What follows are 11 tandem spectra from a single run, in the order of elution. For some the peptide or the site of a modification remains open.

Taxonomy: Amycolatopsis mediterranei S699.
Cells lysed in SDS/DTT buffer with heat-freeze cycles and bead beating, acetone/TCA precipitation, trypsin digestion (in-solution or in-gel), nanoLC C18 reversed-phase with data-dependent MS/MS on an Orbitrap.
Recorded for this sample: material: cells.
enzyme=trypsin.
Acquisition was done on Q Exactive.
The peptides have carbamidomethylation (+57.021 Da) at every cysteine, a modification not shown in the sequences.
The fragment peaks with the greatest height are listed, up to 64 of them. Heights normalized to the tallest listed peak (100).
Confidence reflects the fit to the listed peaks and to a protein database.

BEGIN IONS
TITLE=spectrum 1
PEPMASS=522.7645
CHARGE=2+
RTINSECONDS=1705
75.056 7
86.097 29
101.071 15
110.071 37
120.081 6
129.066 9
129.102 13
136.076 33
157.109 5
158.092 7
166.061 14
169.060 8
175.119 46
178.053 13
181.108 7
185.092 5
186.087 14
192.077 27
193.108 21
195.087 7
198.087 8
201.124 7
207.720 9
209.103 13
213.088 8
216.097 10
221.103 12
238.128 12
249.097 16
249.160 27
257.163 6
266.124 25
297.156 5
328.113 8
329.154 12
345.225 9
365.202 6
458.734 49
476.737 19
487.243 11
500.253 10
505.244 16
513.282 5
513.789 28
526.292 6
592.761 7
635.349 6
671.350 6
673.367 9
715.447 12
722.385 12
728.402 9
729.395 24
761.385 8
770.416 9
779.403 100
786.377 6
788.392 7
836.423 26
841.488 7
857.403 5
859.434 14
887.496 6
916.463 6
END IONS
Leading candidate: GQADFGPAGPK (highly likely)
Theoretical neutral mass: 1043.5036 Da
Mass error: +10.4 ppm
Order taken from the database: G1-Q2, F5-K11
Peak identities: 673.367 y7, 788.392 y8, 859.434 y9, 186.087 b2, 129.102 y1-H2O, 169.060 b2-NH3, 158.092 a2, 101.071 imm Q, 120.081 imm F
Likely co-fragmented peptide: RGDAITGVVR/2 at m/z 522.30, with 175.119 y1, 329.154 b3, 513.282 b5, 671.350 b7, 715.447 y7, 770.416 b8, 887.496 y9

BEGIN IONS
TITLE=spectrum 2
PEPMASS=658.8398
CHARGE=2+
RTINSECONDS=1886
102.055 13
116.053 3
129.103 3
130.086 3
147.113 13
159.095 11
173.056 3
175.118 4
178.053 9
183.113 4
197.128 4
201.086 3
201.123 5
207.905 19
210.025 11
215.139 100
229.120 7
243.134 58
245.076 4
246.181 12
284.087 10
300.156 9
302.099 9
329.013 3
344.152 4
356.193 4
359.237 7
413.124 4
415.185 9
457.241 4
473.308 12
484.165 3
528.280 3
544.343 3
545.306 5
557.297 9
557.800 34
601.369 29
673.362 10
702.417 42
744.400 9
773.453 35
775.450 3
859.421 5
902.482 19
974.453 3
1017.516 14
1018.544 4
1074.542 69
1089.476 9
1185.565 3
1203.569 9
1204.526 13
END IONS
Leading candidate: LEGDEATGANIVK (almost certain)
Theoretical neutral mass: 1315.6620 Da
Mass error: +2.3 ppm
Order taken from the database: N10-I11
Peak identities: 147.113 y1, 246.181 y2, 473.308 y4, 544.343 y5, 601.369 y6, 702.417 y7, 773.453 y8, 902.482 y9, 1017.516 y10, 1074.542 y11, 1203.569 y12, 243.134 b2, 300.156 b3, 415.185 b4, 129.103 y1-H2O, 130.086 y1-NH3, 1185.565 y12-H2O, 215.139 a2, 173.056 int. GD, 201.086 int. EA, 245.076 int. DE, 284.087 int. EGD-H2O, 302.099 int. EGD, 356.193 int. GANI, 102.055 imm E
Likely co-fragmented peptide: LDDDDAQADALR/2 at m/z 659.30, with 175.118 y1, 229.120 b2, 359.237 y3, 545.306 y5, 673.362 y6, 744.400 y7, 859.421 y8, 974.453 y9, 1089.476 y10

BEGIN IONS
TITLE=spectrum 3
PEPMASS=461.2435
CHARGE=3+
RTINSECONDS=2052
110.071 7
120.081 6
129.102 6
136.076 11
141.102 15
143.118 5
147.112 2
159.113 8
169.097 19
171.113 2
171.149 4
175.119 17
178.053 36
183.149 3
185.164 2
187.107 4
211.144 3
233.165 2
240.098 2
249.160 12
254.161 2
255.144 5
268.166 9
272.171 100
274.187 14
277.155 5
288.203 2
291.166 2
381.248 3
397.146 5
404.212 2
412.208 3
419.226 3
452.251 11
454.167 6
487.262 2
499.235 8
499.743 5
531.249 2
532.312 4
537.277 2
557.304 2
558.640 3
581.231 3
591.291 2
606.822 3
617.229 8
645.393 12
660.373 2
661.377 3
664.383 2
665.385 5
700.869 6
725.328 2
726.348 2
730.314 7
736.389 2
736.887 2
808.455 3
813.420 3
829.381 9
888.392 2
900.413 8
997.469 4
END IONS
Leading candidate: IPAVLYGHGSDPR (highly likely)
Theoretical neutral mass: 1380.7150 Da
Mass error: -4.6 ppm
Order taken from the database: I1-P2, A3-V4, G7-H8, G9-D11
Peak identities: 175.119 y1, 272.171 y2, 531.249 y5, 725.328 y7, 888.392 y8, 211.144 b2, 381.248 b4, 254.161 y2-H2O, 255.144 y2-NH3, 183.149 a2, 268.166 int. PAV, 397.146 int. HGSD, 110.071 imm H, 136.076 imm Y

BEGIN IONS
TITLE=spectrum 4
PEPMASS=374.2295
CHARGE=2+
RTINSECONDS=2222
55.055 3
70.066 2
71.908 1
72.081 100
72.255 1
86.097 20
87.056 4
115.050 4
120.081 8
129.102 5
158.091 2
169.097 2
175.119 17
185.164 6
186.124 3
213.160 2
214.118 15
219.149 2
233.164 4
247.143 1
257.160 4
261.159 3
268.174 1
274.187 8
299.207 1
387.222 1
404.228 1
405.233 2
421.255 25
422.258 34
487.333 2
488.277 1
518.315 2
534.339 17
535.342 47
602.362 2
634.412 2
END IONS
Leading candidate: GGVLFVR (almost certain)
Theoretical neutral mass: 746.4439 Da
Mass error: +0.7 ppm
Order taken from the database: none
Peak identities: 175.119 y1, 274.187 y2, 421.255 y3, 534.339 y4, 115.050 b2, 214.118 b3, 158.091 y1-NH3, 257.160 y2-NH3, 404.228 y3-NH3, 87.056 a2, 186.124 a3, 185.164 int. VL-CO, 213.160 int. VL, 219.149 int. FV-CO, 233.164 int. LF-CO, 247.143 int. FV, 261.159 int. LF, 72.081 imm V, 86.097 imm L/I, 120.081 imm F

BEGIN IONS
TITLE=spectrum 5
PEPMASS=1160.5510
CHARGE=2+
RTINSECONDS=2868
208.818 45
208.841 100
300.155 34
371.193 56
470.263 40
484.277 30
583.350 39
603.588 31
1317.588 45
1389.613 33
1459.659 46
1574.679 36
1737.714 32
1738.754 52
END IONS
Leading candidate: VAVEALYDAADDDTASGGPDLVR (about even)
Peak identities: 1317.588 y13, 1459.659 y15, 1574.679 y16, 470.263 b5, 583.350 b6, 300.155 int. AVE, 371.193 int. AVEA

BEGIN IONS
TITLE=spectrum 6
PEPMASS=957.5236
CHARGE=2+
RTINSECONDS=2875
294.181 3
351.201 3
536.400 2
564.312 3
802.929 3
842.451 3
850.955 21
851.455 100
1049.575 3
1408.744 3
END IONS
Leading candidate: LTPPVGATEGTNVLGGVGFK (about even)
Peak identities: 294.181 y2, 351.201 y3, 564.312 y6

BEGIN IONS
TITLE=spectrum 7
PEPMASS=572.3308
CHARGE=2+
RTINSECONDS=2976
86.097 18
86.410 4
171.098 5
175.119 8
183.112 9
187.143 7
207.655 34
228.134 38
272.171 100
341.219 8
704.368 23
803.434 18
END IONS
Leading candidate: GAVLVGFLDPR (almost certain)
Theoretical neutral mass: 1142.6448 Da
Mass error: +2.0 ppm
Order taken from the database: G1-V3, G6-D9
Peak identities: 175.119 y1, 272.171 y2, 704.368 y6, 803.434 y7, 228.134 b3, 341.219 b4, 86.097 imm L/I

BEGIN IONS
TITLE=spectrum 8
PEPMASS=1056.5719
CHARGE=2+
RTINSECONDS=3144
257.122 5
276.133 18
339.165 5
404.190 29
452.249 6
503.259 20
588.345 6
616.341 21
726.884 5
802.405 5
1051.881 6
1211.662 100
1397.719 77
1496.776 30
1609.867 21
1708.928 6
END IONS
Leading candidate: FQQVLVGEPSPEDTIAILR (highly likely)
Theoretical neutral mass: 2111.1263 Da
Mass error: +1.4 ppm
Order taken from the database: F1-Q2, G7-E8, P9-R19
Peak identities: 1211.662 y11, 1397.719 y13, 1496.776 y14, 1609.867 y15, 1708.928 y16, 276.133 b2, 404.190 b3, 503.259 b4, 616.341 b5, 588.345 a5, 257.122 int. QQ

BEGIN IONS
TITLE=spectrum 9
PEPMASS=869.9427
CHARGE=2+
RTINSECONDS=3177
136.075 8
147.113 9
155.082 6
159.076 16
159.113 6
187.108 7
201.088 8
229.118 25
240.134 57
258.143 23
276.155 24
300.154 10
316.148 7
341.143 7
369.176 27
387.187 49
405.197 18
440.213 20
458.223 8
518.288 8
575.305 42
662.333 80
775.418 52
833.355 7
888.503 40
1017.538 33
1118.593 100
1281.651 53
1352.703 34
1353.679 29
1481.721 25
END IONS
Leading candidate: ASVEAYTELLSGLEEK (almost certain)
Theoretical neutral mass: 1737.8673 Da
Mass error: +2.1 ppm
Order taken from the database: A1-S2
Peak identities: 147.113 y1, 276.155 y2, 405.197 y3, 518.288 y4, 575.305 y5, 662.333 y6, 775.418 y7, 888.503 y8, 1017.538 y9, 1118.593 y10, 1281.651 y11, 1352.703 y12, 1481.721 y13, 159.076 b2, 258.143 b3, 387.187 b4, 458.223 b5, 240.134 b3-H2O, 369.176 b4-H2O, 440.213 b5-H2O, 833.355 b8-H2O, 159.113 int. SV-CO, 187.108 int. SV, 201.088 int. EA, 229.118 int. VE, 300.154 int. VEA, 316.148 int. SVE, 136.075 imm Y

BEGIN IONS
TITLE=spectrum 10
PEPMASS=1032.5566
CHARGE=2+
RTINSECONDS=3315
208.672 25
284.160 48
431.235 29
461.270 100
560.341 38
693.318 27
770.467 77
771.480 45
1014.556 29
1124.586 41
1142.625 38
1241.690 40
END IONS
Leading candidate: LSTFFDLVQQDPIVSQVK (about even)
Peak identities: 461.270 y4, 560.341 y5, 770.467 y7, 1124.586 y10-NH3, 284.160 b3-H2O, 431.235 b4-H2O, 693.318 b6-H2O

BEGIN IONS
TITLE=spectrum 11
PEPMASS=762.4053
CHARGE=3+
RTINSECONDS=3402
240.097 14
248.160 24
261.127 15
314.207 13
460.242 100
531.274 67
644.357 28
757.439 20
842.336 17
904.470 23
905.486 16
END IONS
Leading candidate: VLTPAEASAEADLIM[+15.9949]ILAPDTK (highly likely)
Theoretical neutral mass: 2284.1872 Da
Mass error: +3.0 ppm
Order taken from the database: V1-T3, P4-I14, P19-D20, T21-K22
Peak identities: 248.160 y2, 460.242 y4, 531.274 y5, 644.357 y6, 757.439 y7, 904.470 y8, 314.207 b3, 261.127 int. IM[+15.9949]